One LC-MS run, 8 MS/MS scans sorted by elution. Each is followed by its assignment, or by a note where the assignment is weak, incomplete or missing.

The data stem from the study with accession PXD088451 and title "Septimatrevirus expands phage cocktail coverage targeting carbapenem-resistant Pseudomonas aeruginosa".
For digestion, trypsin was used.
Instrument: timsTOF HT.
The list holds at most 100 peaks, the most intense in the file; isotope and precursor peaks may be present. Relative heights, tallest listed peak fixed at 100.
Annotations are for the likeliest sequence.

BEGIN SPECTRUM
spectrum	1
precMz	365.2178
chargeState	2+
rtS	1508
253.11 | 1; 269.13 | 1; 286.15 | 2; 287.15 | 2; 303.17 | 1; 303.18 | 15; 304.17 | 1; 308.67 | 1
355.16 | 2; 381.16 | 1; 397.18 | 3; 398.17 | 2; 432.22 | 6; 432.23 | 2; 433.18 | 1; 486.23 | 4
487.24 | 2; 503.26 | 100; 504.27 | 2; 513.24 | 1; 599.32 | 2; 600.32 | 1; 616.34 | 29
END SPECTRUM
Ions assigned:
303.18: y3
432.22: y4
503.26: y5
616.34: y6
308.67: y6(2+)
286.15: y3-NH3
486.23: y5-NH3
599.32: y6-NH3
600.32: y6-NH3 M+1
Putative peptide: LLAEGAR
ID confidence: 90%

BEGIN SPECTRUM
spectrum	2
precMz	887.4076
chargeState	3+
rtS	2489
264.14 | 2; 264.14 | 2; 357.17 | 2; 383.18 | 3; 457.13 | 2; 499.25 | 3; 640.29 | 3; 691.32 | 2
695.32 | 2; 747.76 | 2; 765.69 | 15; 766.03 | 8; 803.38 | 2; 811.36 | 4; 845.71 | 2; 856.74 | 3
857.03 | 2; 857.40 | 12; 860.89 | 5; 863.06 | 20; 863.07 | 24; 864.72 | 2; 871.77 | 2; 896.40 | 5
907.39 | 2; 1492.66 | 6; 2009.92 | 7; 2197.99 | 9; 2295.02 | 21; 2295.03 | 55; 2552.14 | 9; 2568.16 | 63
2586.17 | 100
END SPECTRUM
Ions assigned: none made
Putative peptide: unidentified

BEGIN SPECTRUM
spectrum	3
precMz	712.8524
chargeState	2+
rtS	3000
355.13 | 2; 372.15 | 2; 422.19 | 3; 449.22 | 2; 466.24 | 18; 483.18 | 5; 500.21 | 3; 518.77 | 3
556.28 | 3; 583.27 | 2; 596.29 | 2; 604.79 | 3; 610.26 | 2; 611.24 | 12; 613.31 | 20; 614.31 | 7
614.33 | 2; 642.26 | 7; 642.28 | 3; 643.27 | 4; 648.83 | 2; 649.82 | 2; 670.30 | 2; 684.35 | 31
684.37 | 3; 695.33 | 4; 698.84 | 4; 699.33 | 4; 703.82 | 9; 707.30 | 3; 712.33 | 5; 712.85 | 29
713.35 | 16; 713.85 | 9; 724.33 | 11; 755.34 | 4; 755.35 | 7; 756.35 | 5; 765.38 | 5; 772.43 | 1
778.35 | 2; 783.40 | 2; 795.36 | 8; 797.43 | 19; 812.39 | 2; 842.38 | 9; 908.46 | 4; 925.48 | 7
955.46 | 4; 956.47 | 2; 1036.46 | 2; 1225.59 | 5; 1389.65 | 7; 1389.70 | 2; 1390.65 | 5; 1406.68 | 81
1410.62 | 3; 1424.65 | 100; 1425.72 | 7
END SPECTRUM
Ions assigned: none made
Putative peptide: not identified

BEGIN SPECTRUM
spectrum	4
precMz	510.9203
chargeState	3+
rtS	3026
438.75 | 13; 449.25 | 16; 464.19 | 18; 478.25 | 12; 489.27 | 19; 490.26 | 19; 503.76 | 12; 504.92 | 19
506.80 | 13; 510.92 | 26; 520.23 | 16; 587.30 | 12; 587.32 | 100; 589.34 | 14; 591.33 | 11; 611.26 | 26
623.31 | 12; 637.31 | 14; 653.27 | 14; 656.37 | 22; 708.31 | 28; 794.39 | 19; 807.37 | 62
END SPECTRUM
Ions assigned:
490.26: y4
587.32: y5
464.19: b5
611.26: b6
708.31: b7
807.37: b8
504.92: p-H2O(3+)
510.92: p(3+)
Putative peptide: [-17.0265]-QAGSHFPVHPDSLR
ID confidence: 85%
Competing matches: something unlisted 15%

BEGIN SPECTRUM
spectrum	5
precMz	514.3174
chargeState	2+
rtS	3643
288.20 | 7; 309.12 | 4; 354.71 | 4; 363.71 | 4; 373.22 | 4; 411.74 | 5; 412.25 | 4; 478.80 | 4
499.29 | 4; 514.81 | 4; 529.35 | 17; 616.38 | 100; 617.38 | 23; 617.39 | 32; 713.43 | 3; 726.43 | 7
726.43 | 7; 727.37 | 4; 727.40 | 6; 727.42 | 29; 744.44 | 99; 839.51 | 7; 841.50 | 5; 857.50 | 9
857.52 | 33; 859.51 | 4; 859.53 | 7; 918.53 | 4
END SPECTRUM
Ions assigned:
288.20: y2
529.35: y4
616.38: y5
744.44: y6
857.52: y7
499.29: b5
726.43: y6-H2O
727.42: y6-NH3
363.71: y6-H2O(2+)
839.51: y7-H2O
617.38: y5 M+1
Putative peptide: GLLQSQLIR
ID confidence: 98%

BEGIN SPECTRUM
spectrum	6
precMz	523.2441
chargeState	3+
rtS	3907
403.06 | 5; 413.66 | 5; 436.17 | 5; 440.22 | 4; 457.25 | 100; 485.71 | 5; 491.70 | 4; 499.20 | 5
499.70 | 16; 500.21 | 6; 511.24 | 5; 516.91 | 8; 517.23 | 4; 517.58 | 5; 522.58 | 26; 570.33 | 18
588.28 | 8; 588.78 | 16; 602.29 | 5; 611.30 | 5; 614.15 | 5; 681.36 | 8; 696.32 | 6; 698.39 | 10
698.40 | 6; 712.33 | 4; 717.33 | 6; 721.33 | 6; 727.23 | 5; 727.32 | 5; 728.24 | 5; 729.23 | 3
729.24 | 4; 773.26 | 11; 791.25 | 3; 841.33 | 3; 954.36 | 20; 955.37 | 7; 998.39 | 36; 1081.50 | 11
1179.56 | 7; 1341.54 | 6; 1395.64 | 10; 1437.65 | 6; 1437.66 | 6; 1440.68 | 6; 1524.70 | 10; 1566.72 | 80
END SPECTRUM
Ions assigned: none made
Putative peptide: no reliable match

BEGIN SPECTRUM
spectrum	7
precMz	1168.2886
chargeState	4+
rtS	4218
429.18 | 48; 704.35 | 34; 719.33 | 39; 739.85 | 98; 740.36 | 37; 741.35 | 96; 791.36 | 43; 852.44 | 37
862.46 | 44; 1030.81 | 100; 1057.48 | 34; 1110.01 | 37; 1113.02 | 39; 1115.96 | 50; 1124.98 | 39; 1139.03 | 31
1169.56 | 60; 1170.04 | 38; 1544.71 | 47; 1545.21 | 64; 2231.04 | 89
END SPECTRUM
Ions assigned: none made
Putative peptide: none found

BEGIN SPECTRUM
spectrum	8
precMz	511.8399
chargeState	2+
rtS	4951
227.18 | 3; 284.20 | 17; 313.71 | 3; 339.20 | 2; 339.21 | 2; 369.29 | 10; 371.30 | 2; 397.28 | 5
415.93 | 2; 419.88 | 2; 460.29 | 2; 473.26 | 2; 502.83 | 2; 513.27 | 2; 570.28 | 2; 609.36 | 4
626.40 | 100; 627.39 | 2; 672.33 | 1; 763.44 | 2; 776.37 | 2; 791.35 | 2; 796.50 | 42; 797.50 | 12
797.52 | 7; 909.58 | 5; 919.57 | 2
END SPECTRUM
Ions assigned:
626.40: y5
313.71: y5(2+)
796.50: y7
909.58: y8
227.18: b2
284.20: b3
397.28: b4
609.36: y5-NH3
369.29: a4
339.20: int. PLQ
797.50: y7 M+1
Putative peptide: LLGIPLQLR
ID confidence: 85%
Competing matches: something unlisted 15%